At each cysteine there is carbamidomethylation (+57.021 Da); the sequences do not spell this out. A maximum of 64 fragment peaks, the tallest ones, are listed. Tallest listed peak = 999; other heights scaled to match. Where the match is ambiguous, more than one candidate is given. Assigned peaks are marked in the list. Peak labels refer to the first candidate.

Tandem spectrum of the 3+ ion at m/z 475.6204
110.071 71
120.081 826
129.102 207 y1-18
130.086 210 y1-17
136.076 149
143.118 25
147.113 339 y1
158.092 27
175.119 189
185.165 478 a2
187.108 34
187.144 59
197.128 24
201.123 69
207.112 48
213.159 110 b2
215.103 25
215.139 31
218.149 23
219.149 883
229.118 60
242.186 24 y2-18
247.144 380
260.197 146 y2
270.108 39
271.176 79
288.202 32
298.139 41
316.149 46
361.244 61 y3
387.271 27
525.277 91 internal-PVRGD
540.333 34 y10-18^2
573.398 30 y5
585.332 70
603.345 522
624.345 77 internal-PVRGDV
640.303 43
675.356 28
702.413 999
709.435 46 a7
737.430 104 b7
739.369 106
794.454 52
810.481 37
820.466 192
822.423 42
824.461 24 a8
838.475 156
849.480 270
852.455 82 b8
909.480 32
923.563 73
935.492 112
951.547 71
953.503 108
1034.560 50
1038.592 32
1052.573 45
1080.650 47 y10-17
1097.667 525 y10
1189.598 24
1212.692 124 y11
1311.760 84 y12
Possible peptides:
1) IVDPVRGDVLTIK, probability 99%
Mods: none
Formula: C64H113N17O19
Calculated monoisotopic mass: 1423.8399 Da
Matched intensity: 31%
Bonds covered: 8 of 12
Precursor neutral mass: 1423.839 Da
Order not fixed by the main ion series: P4-G7, V9-L10

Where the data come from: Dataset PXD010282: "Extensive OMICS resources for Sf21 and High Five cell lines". The study's record names Spodoptera frugiperda and Trichoplusia ni. Experimental condition: strain: Sf21; material: cells; extract: tryptic peptides, high pH reversed-phase prefractionated; method: MaxQuant Andromeda peak list, HCD FTMS. Enzymatic digestion was performed using trypsin. Note that fragments of known charge are reported as if singly charged.